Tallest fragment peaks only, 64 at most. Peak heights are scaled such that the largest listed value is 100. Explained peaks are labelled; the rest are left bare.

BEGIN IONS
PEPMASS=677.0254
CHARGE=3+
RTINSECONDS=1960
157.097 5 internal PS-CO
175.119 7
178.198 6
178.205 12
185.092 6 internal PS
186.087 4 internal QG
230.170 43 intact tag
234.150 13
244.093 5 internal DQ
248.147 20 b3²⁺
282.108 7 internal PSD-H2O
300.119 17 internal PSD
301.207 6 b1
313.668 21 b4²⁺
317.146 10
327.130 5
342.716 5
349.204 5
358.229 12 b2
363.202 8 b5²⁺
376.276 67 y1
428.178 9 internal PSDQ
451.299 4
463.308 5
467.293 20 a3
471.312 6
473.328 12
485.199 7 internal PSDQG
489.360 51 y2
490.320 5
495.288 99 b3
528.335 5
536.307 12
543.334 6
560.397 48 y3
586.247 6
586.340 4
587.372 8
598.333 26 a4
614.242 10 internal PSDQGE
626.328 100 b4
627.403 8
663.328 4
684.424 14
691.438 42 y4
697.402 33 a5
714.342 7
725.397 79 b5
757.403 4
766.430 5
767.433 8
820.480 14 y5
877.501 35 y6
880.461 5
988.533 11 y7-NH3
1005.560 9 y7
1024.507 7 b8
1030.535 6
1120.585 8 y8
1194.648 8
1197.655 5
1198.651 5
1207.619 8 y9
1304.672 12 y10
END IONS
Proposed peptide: [TMT6plex]-AGHMVPSDQGEMALK[TMT6plex]
Estimated confidence: 0.99
Monoisotopic mass: 2028.0538 Da; Share of listed intensity explained: 80%; Taxon: Mus musculus; Neutral mass: 2028.054 Da; Order not fixed by the main ion series: none

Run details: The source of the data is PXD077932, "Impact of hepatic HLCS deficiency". Sampled organism(s): Mus musculus. Digested with trypsin. Acquisition details: instrument Orbitrap Fusion Lumos, fragmentation HCD.